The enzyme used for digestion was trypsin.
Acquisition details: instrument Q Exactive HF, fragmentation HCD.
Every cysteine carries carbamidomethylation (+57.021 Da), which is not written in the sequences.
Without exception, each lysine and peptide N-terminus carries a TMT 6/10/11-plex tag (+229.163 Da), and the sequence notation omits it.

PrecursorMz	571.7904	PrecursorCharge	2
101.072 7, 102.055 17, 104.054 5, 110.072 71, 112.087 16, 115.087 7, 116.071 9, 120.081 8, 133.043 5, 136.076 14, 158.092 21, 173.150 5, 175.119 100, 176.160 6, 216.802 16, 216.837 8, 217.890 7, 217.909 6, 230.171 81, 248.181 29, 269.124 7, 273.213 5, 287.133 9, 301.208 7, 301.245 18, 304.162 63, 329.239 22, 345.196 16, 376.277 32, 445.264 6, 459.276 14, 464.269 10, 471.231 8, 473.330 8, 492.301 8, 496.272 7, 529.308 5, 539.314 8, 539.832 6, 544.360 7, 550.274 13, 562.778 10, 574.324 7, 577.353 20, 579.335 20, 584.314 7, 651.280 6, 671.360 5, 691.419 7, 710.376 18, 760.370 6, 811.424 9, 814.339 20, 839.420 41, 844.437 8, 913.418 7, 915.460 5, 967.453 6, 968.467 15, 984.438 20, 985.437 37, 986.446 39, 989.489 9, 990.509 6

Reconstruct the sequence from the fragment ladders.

A neutral mass of 1141.566 Da follows from the precursor at m/z 571.7904 with charge 2+.

y ladder (C-terminus first), start = water + proton (19.018):
y1 175.119: +156.101 = R
y2 304.162: +129.043 = E
y? 651.280: +347.118 = a gap, not read here
y? 814.339: +163.059 = Y
Beyond the last y ion, up to the whole peptide (MH+): 328.23 = V with the terminal +229.16

b series read N-terminus first; origin at a proton (1.007):
b1 329.239: +328.232 = V with the terminal +229.16
b2 492.301: +163.062 = Y
b3 579.335: +87.034 = S
b4 710.376: +131.041 = M
b5 839.420: +129.044 = E
b6 968.467: +129.047 = E
End of the b ladder to MH+ - H2O: 156.10 = R

With a calculated mass of 1141.564 Da, VYSMEER is the matched peptide.

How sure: 99%
Fragment matches: 175.119 y1 | 230.171 intact tag | 304.162 y2 | 839.420 b5 | 329.239 b1 | 158.092 y1-17 | 579.335 b3 | 814.339 y6 | 301.245 a1 | 710.376 b4 | 102.055 Imm-E | 112.087 Imm-R-17 | 968.467 b6 | 136.076 Imm-Y | 287.133 y2-17 | 811.424 a5 | 492.301 b2 | 651.280 y5 | 104.054 Imm-M